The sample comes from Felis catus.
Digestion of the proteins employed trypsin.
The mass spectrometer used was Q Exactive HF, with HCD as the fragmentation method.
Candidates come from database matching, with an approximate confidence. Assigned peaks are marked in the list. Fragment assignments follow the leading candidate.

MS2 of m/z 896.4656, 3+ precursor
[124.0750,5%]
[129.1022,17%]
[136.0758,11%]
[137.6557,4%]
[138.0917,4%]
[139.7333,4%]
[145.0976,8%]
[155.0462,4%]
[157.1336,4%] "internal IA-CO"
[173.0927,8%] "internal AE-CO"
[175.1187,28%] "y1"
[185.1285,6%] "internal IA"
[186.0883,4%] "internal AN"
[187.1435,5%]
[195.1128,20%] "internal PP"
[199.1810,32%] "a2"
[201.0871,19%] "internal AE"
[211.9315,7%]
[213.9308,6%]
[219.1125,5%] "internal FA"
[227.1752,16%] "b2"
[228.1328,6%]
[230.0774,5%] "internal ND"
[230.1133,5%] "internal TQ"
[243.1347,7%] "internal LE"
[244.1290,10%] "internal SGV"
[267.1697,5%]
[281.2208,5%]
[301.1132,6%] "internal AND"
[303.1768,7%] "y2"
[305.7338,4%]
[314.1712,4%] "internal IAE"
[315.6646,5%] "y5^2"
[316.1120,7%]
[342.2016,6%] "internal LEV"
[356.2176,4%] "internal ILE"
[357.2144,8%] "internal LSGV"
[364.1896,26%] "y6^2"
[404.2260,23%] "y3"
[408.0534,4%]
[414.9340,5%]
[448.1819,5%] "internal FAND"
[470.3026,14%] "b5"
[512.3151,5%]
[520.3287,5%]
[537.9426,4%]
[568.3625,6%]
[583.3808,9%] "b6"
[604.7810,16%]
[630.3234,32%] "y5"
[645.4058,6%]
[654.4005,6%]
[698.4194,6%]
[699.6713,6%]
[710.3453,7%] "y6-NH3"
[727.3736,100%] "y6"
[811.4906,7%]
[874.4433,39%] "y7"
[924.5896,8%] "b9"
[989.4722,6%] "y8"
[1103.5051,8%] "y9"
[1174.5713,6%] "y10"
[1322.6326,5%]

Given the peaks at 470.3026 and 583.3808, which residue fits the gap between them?
The spacing of 113.0782 matches leucine or isoleucine (L/I), whose residue mass is 113.0841.

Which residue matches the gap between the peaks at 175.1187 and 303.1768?
For a gap of 128.0581, the match is glutamine (Q), with residue mass 128.0586.

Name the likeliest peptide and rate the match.
ILSGVILEVIAEEFANDFPPETQR (prob. 0.99)

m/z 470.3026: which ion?
The peak at m/z 470.3026 belongs to b5, i.e. the first 5 residues (ILSGV), charge 1+.